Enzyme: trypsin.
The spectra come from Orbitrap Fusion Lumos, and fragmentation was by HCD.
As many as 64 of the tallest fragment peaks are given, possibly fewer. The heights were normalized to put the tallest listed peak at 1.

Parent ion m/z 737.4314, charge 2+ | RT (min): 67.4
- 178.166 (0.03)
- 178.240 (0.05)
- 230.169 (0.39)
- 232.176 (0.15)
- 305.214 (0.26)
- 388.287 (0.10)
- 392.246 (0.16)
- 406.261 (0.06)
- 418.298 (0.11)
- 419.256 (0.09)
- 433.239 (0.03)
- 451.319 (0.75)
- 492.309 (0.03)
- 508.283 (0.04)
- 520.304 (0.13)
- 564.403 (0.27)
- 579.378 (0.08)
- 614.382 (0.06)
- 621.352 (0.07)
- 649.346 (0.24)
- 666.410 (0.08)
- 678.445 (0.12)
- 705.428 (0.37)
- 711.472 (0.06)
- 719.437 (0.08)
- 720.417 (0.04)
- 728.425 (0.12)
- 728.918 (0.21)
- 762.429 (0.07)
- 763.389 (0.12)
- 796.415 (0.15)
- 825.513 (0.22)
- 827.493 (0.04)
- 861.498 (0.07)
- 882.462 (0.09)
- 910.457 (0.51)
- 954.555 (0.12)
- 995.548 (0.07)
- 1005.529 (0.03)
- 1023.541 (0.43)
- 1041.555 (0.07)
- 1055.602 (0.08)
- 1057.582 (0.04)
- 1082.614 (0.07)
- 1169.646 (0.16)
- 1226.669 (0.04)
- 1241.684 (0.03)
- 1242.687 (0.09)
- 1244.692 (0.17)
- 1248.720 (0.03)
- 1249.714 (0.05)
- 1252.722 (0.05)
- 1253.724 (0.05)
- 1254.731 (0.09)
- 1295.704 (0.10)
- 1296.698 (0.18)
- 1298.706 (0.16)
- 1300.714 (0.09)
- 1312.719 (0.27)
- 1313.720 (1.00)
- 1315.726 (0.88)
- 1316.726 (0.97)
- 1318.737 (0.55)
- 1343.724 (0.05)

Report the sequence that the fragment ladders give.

Converting the precursor at m/z 737.4314 (2+) to neutral mass gives 1472.848 Da.

The y ions, taken from the C-terminus, build up from water plus a proton (19.018):
y1 451.319: +432.301 = K(+304.21)
y2 564.403: +113.084 = L/I
y3 711.472: +147.069 = F
y4 825.513: +114.041 = N
y5 954.555: +129.042 = E
y6 1055.602: +101.047 = T
MH+ exceeds the last y ion by 418.25, corresponding to N with the terminal +304.21

b ladder, read from the N-terminal end, beginning with a proton (1.007):
b1 419.256: +418.249 = N with the terminal +304.21
b2 520.304: +101.048 = T
b3 649.346: +129.042 = E
b4 763.389: +114.043 = N
b5 910.457: +147.068 = F
b6 1023.541: +113.084 = L/I
Delta (MH+ - H2O - last b): 432.30 = K(+304.21)

matched_peptide = [+304.2071]-NTENFLK[+304.2071]; calculated_mass = 1472.848 Da. Telling L from I takes more than these masses.

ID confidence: very strong, 99%
Explained peaks: 451.319 y1; 564.403 y2; 711.472 y3; 825.513 y4; 954.555 y5; 1055.602 y6; 419.256 b1; 520.304 b2; 649.346 b3; 763.389 b4; 910.457 b5; 1023.541 b6; 1005.529 b6-H2O; 492.309 a2; 621.352 a3; 882.462 a5; 995.548 a6; 728.425 prec-H2O++; 728.918 prec-NH3++; 305.214 cleaved tag